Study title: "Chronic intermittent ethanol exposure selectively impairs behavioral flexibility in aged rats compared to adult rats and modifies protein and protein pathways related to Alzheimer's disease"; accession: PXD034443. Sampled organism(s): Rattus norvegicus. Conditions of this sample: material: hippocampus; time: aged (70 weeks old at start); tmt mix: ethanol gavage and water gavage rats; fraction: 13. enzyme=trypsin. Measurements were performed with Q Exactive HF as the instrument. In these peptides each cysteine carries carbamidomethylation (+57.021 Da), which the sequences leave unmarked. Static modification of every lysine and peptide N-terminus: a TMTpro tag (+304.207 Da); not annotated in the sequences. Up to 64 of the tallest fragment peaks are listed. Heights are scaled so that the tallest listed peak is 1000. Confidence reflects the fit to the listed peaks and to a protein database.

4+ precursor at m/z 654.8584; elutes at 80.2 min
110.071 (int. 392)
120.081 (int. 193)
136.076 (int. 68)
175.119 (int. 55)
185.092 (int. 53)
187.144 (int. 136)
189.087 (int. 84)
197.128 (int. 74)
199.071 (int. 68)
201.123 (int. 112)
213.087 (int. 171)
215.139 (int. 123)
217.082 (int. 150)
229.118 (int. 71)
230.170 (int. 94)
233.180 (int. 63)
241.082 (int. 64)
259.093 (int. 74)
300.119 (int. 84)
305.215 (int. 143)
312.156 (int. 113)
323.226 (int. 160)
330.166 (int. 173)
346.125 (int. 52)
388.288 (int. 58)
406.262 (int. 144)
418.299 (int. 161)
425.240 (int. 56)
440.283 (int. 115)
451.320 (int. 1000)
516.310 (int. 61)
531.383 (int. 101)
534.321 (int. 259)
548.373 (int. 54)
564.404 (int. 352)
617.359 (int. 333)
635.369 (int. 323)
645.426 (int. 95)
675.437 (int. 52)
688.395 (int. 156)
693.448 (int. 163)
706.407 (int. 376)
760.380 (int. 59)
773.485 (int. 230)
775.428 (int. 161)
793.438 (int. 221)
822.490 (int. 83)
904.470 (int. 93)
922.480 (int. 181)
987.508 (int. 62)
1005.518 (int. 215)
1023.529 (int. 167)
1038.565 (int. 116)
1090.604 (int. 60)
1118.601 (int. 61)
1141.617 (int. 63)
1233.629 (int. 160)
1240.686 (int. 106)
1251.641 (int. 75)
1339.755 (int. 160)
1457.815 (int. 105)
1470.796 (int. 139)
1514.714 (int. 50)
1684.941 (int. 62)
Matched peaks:
  187.144 TL-CO internal
  189.087 SE-CO internal
  197.128 TL-H2O internal
  199.071 SE-H2O internal
  201.123 IS internal
  215.139 TL internal
  217.082 SE internal
  229.118 LD internal
  241.082 EE-H2O internal
  259.093 EE internal
  305.215 tag ion
  312.156 TLD-H2O internal
  330.166 TLD internal
  346.125 SEE internal
  406.262 b(1)
  451.320 y(1)
  516.310 b(2)-H2O
  534.321 b(2)
  564.404 y(2)
  617.359 b(3)-H2O
  635.369 b(3)
  675.437 y(3)-H2O
  688.395 b(4)-H2O
  693.448 y(3)
  706.407 b(4)
  775.428 b(5)-H2O
  793.438 b(5)
  822.490 y(4)
  904.470 b(6)-H2O
  922.480 b(6)
  1005.518 b(7)-H2O
  1023.529 b(7)
  1038.565 y(6)
  1118.601 b(8)-H2O
  1233.629 b(9)-H2O
  1251.641 b(9)
Peptide call: TQTASETLDITISEEEIK
Conf.: 0.99
Chemical formula: C100[13C]14H192N22[15N]4O42; Calculated monoisotopic mass: 2615.4039 Da; Error: +0.2 ppm; Matched intensity: 67%; Bonds covered: 13 of 17; Source protein: Protein piccolo (Pclo, Q9JKS6); Residues: 1400-1417; Organism: Rattus norvegicus; Neutral mass: 2615.404 Da; Residues whose order the peaks leave open: L8-D9, I10-I12, S13-E14